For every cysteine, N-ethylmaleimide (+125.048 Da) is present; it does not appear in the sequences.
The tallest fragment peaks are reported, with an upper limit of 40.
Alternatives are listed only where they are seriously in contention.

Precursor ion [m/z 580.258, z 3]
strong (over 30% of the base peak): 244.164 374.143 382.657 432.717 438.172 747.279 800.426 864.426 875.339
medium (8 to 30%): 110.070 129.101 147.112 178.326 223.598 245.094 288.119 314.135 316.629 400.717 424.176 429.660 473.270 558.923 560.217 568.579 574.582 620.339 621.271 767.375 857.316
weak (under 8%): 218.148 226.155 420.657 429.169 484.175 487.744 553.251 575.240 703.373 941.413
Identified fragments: y1 (147.112); y2 (244.164); y4 (473.270); y5 (620.339); y6 (767.375); y7 (864.426); y7++ (432.717); b4++ (223.598); b5++ (288.119); b6++ (316.629); b7 (747.279); b7++ (374.143); b8 (875.339); b8++ (438.172); b10++ (560.217); y1-H2O (129.101); y2-H2O (226.155); y6-CH4SO (703.373); y7-CH4SO (800.426); y7-CH4SO++ (400.717); y8-H2O++ (487.744); b3-H2O (314.135); b8-NH3++ (429.660); prec-CH4SO+++ (558.923); prec-NH3+++ (574.582); int(PM(ox)) (245.094); int(PM(ox)FTQ) (621.271); imm H (110.070)
Candidates: {"HGHNEGDQPM(ox)FTQPK": 0.99}
Modified residues: oxidation on M10
Calculated monoisotopic mass: 1737.7529 Da
Intensity explained: 83%
Cleavages seen: 10 of 14
Neutral mass: 1737.752 Da
Order not shown by the fragments: H1-N4, T12-Q13

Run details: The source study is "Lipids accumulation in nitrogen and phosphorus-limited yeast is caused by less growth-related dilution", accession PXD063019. The study covers Yarrowia lipolytica and Rhodotorula toruloides. Conditions of this sample: strain: IFO0880; material: cells; method: label-free data-dependent acquisition, Orbitrap Fusion Lumos. The proteins underwent trypsin digestion. Fragmented by HCD.